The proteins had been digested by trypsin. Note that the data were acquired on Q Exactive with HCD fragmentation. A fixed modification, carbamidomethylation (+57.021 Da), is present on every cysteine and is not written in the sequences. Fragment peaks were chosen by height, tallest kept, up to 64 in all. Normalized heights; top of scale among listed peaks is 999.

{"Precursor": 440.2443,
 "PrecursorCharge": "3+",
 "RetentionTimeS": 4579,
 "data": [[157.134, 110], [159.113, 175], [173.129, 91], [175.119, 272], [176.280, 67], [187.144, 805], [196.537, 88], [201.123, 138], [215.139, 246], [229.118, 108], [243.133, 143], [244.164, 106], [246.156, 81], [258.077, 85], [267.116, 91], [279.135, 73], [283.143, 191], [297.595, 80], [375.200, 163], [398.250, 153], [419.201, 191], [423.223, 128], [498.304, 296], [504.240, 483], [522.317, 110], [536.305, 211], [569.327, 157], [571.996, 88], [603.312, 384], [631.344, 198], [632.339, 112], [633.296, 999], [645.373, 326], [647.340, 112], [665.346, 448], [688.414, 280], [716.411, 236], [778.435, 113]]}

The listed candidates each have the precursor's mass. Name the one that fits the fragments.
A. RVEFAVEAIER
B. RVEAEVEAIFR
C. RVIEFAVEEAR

Answer: C, RVIEFAVEEAR. A count of matched b and y ions gives 1 for A, 1 for B and 8 for C.

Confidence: 90%
Peak assignments: 504.240: y4, 603.312: y5, 645.373: b5, 498.304: b4, 688.414: a6, 175.119: y1, 716.411: b6, 375.200: y3, 246.156: y2